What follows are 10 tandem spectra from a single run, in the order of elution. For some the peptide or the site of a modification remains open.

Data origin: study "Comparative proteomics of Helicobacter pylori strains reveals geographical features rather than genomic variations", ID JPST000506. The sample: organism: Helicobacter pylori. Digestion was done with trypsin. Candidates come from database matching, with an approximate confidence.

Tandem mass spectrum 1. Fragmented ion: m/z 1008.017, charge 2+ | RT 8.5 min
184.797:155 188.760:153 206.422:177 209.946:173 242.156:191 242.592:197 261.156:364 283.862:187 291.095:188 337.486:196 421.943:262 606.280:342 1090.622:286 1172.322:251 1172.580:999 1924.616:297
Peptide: IFGLQFHPEVIQSEEGGK [possible, 60%]
Neutral mass: 2014.019 Da
Fragment annotation: b2 = 261.156 | y6 = 606.280 | y11 = 1172.580

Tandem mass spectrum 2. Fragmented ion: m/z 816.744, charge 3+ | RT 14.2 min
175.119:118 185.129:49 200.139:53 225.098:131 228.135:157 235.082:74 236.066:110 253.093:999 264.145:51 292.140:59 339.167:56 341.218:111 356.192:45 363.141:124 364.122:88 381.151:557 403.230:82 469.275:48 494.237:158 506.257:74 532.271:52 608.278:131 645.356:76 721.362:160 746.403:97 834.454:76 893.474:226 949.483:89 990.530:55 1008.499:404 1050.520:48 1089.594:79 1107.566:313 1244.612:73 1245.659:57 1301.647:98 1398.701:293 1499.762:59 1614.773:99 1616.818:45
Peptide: DHQINLIDTPGHVDFTIEVER [confident, 99%]
Modified residues: none | Bonds covered: 16 of 20 | Neutral mass: 2447.210 Da
Fragment annotation: y1 = 175.119 | IN-CO internal = 200.139 | a2 = 225.098 | IN internal = 228.135 | b2-H2O = 235.082 | b2 = 253.093 | PGH internal = 292.140 | INL internal = 341.218 | QIN internal = 356.192 | b3-H2O = 363.141 | b3-NH3 = 364.122 | b3 = 381.151 | y3 = 403.230 | QINL internal = 469.275 | b4 = 494.237 | y4 = 532.271 | b5 = 608.278 | y5 = 645.356 | b6 = 721.362 | y6 = 746.403 | b7 = 834.454 | y7 = 893.474 | y8 = 1008.499 | b9 = 1050.520 | y9 = 1107.566 | y11 = 1301.647 | y12 = 1398.701 | y14 = 1614.773

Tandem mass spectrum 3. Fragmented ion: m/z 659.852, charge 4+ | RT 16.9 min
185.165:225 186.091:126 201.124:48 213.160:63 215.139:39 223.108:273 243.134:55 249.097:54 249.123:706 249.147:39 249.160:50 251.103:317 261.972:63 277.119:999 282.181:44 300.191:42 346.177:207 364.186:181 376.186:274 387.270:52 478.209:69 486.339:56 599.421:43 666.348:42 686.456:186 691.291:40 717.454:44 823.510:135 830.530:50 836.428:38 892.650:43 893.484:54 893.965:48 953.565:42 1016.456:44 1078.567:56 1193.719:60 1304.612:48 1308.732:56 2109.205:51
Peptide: FEVISYIPGEGHNLQEHSIVLVR [probable, 90%]
Modified residues: none | Bonds covered: 7 of 22 | Neutral mass: 2635.379 Da
Fragment annotation: VI-CO internal = 185.165 | IS internal = 201.124 | VI internal = 213.160 | SY-CO internal = 223.108 | a2 = 249.123 | SY internal = 251.103 | b2 = 277.119 | VIS-H2O internal = 282.181 | VIS internal = 300.191 | ISY-H2O internal = 346.177 | ISY internal = 364.186 | b3 = 376.186 | y3 = 387.270 | y4 = 486.339 | y5 = 599.421 | y6 = 686.456 | y7 = 823.510

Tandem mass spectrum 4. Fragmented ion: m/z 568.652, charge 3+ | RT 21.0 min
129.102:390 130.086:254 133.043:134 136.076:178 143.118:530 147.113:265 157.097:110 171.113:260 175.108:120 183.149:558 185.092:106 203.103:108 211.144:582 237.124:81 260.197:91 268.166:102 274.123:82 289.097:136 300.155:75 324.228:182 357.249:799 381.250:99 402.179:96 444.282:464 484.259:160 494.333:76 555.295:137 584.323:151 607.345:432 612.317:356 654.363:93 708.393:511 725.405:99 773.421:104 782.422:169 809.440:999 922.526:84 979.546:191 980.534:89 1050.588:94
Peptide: VAPLLC[+57.0215]AGITTYSPLK [confident, 99%]
Modified residues: carbamidomethylation on C6 | Bonds covered: 14 of 15 | Neutral mass: 1702.934 Da
Fragment annotation: y1-H2O = 129.102 | y1-NH3 = 130.086 | imm C(cam) = 133.043 | imm Y = 136.076 | a2 = 143.118 | y1 = 147.113 | SP-CO internal = 157.097 | b2 = 171.113 | TT-CO internal = 175.108 | PL-CO internal = 183.149 | SP internal = 185.092 | TT internal = 203.103 | PL internal = 211.144 | y2 = 260.197 | b3 = 268.166 | LC[+57.0215] internal = 274.123 | C[+57.0215]AG internal = 289.097 | PLL internal = 324.228 | y3 = 357.249 | b4 = 381.250 | LC[+57.0215]AG internal = 402.179 | y4 = 444.282 | PLLC[+57.0215] internal = 484.259 | b5 = 494.333 | PLLC[+57.0215]A internal = 555.295 | y5 = 607.345 | PLLC[+57.0215]AG internal = 612.317 | b6 = 654.363 | y6 = 708.393 | b7 = 725.405 | b8 = 782.422 | y7 = 809.440 | y8 = 922.526 | y9 = 979.546 | y10 = 1050.588

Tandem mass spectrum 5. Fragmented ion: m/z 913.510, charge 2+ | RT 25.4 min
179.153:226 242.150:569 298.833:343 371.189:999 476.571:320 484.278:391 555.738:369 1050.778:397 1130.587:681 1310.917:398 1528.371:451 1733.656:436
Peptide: IQEIIVPTEDIIEVSK [probable, 90%]
Modified residues: none | Bonds covered: 4 of 15 | Neutral mass: 1825.005 Da
Fragment annotation: b2 = 242.150 | b3 = 371.189 | b4 = 484.278 | y10 = 1130.587

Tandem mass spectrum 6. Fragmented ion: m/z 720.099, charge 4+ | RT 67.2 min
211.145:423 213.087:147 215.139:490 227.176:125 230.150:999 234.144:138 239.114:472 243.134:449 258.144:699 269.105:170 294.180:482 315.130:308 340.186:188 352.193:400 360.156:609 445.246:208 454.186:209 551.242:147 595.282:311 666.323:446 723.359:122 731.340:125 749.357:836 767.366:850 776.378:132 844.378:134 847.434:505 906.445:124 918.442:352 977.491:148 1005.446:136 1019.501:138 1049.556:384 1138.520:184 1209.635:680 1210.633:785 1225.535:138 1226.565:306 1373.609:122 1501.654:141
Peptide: THLQDATPLTLGQEFSGYASM[+15.9949]LEHSK [probable, 90%]
Modified residues: oxidation on M21 | Bonds covered: 11 of 25 | Neutral mass: 2876.367 Da
Fragment annotation: y2 = 234.144 | b2 = 239.114 | QDA internal = 315.130 | b3 = 352.193 | b5 = 595.282 | b6 = 666.323 | b7-H2O = 749.357 | b7 = 767.366 | y8 = 918.442 | b9 = 977.491 | y10 = 1138.520 | y11 = 1225.535 | y13 = 1501.654

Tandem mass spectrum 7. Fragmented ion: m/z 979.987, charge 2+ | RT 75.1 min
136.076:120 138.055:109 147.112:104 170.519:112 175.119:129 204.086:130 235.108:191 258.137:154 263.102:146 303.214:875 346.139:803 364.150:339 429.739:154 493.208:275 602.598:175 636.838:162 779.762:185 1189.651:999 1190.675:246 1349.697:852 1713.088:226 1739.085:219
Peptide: DFTFVC[+57.0215]PTEIIAFDKR [probable, 90%]
Modified residues: carbamidomethylation on C6 | Bonds covered: 6 of 15 | Neutral mass: 1957.959 Da
Fragment annotation: y1 = 175.119 | a2 = 235.108 | b2 = 263.102 | y2 = 303.214 | b3-H2O = 346.139 | b3 = 364.150 | b4-H2O = 493.208 | y10 = 1189.651 | y11 = 1349.697

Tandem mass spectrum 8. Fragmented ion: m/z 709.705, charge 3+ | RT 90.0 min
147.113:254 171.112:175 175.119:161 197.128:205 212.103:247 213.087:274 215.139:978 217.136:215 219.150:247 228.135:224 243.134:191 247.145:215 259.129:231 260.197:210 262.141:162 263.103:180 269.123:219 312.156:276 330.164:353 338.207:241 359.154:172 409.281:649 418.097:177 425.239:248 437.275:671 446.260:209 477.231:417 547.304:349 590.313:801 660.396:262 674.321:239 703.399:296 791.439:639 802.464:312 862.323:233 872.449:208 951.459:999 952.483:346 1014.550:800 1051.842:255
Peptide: ELFDPNGILNPDVIITNDK [possible, 45%]; ELFDPNGLLNPDVIITNDK [possible, 45%]
Neutral mass: 2126.093 Da
Fragment annotation for the first candidate: y1 = 147.113 | a2 = 215.139 | b2 = 243.134 | y2 = 262.141 | PNG internal = 269.123 | PDV internal = 312.156 | y3-NH3 = 359.154 | PDVI internal = 425.239 | y4 = 477.231 | y5 = 590.313 | y6 = 703.399 | y7 = 802.464 | y9 = 1014.550

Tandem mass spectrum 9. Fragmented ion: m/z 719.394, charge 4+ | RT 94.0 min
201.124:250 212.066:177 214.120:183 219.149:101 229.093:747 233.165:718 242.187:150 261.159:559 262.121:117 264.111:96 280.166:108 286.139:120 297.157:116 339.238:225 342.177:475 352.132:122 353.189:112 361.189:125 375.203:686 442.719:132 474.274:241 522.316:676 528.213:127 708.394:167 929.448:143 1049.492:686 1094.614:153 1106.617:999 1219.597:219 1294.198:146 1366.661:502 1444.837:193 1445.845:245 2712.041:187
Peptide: IFNVVGESIDNLEPLKPSLTWPIHR [probable, 90%]
Modified residues: none | Bonds covered: 7 of 24 | Neutral mass: 2873.547 Da
Fragment annotation: SI internal = 201.124 | NV internal = 214.120 | a2 = 233.165 | LK internal = 242.187 | b2 = 261.159 | FN internal = 262.121 | VGE internal = 286.139 | PLK internal = 339.238 | FNV internal = 361.189 | b3 = 375.203 | b4 = 474.274 | y4 = 522.316 | y5 = 708.394 | y9 = 1106.617 | y12 = 1444.837 | y12 13C = 1445.845

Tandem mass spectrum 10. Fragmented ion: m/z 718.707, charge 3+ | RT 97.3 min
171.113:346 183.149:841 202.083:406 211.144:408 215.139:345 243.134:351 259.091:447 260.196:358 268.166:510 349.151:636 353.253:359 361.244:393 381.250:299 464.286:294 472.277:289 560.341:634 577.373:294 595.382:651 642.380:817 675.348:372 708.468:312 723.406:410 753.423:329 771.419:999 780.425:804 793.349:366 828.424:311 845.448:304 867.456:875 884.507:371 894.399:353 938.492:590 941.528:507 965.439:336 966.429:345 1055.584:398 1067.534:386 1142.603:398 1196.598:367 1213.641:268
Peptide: NSFVNLLGLEEASGYAQTLK [confident, 99%]
Modified residues: none | Bonds covered: 13 of 19 | Neutral mass: 2153.099 Da
Fragment annotation: b2 = 202.083 | y2 = 260.196 | b3 = 349.151 | y3 = 361.244 | y4-NH3 = 472.277 | y5 = 560.341 | b6 = 675.348 | y6 = 723.406 | y7 = 780.425 | b8-NH3 = 828.424 | b8 = 845.448 | y8 = 867.456 | y9 = 938.492 | y10 = 1067.534 | y11 = 1196.598